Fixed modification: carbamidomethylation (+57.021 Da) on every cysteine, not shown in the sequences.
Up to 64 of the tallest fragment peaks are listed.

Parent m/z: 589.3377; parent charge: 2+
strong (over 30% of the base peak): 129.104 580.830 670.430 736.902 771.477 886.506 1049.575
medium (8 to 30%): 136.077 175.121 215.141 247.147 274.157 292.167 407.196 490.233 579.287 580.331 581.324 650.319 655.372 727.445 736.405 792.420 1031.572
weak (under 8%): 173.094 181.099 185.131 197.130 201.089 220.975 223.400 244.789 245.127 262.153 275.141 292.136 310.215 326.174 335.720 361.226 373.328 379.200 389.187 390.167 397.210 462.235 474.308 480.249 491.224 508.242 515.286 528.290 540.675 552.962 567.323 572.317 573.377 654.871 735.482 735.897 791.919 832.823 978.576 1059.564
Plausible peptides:
- KYDTPVLVSR, probability 99%
Calculated monoisotopic mass: 1176.6503 Da | Precursor error: +9.0 ppm | Matched intensity: 64% | Cleavages seen: 9 of 9 | Protein's organism: Homo sapiens | Precursor neutral mass: 1176.661 Da | Residues the ladder does not order: none
Peak identities:
Imm-Y: 136.08
y1: 175.12
int. PV: 197.13
y2-NH3: 245.13
y2: 262.15
b2-H2O: 274.16
b2-NH3: 275.14
b2: 292.17
int. PVL: 310.22
y6^2: 335.72
y3: 361.23
a3: 379.20
b3-H2O: 389.19
b3-NH3: 390.17
b3: 407.20
y4: 474.31
a4: 480.25
b4-H2O: 490.23
b4-NH3: 491.22
b4: 508.24
y5: 573.38
prec-H2O^2: 580.33
prec-NH3^2: 580.83
y6: 670.43
y7: 771.48
y8: 886.51
y9-H2O: 1031.57
y9: 1049.58

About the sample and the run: The sample material stems from Homo sapiens. MS/MS fragmentation: HCD.